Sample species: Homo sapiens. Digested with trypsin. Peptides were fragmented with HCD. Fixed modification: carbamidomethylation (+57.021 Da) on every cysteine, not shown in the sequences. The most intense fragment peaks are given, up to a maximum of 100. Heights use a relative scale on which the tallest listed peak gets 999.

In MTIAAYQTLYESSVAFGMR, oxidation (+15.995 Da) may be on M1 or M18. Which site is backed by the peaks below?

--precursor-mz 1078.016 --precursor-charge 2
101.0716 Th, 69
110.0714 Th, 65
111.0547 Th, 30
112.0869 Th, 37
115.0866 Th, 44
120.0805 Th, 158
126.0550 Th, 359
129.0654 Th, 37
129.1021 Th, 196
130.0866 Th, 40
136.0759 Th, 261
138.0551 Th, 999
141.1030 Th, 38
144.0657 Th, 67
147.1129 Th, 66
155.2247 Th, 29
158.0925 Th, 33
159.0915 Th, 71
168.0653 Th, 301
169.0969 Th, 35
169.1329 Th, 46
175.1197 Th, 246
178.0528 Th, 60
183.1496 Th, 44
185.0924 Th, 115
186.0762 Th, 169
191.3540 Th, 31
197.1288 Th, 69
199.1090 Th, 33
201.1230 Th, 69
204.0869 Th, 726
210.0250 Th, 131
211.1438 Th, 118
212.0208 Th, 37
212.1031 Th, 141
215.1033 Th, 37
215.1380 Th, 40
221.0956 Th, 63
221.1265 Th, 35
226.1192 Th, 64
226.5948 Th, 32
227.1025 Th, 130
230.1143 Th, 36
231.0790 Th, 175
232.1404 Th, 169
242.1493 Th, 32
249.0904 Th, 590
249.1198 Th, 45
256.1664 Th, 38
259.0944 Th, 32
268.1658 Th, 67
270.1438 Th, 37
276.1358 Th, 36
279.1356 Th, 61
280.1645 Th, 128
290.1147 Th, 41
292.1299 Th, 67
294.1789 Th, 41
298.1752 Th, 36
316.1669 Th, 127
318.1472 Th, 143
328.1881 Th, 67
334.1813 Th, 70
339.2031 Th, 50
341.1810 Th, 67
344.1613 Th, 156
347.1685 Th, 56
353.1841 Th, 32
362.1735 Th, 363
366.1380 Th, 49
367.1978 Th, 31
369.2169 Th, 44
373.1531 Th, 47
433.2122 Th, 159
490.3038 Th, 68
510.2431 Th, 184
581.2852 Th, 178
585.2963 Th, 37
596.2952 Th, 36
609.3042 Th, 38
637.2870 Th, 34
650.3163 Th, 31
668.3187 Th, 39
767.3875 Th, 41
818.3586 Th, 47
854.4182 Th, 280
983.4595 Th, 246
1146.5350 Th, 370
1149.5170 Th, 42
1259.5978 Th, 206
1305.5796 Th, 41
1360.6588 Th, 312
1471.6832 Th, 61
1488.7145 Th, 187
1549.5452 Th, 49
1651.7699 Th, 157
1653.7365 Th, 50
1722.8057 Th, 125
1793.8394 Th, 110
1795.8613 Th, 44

The site is M1, that is, M(ox)TIAAYQTLYESSVAFGMR. The signal assigned to b2 at 249.0904, b3 at 362.1735 and y10 at 1146.5350 is compatible with M1 and not with M18.

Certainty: 99%
Marked peaks:
immonium Q 101.0716
immonium R-NH3 112.0869
immonium F 120.0805
immonium Y 136.0759
y1-NH3 158.0925
y1 175.1197
b2-CH4SO 185.0924
TI-H2O internal 197.1288
QT-H2O internal 212.1031
TI internal 215.1380
a2 221.0956
QT internal 230.1143
b2-H2O 231.0790
b2 249.0904
IAA internal 256.1664
AFG internal 276.1358
YQ internal 292.1299
b3-CH4SO 298.1752
a3 334.1813
b3-H2O 344.1613
b3 362.1735
b4 433.2122
y4 510.2431
y5 581.2852
y7 767.3875
y8 854.4182
y9 983.4595
y10 1146.5350
y11 1259.5978
y12 1360.6588
y13-NH3 1471.6832
y13 1488.7145
y14 1651.7699
y15 1722.8057
y16 1793.8394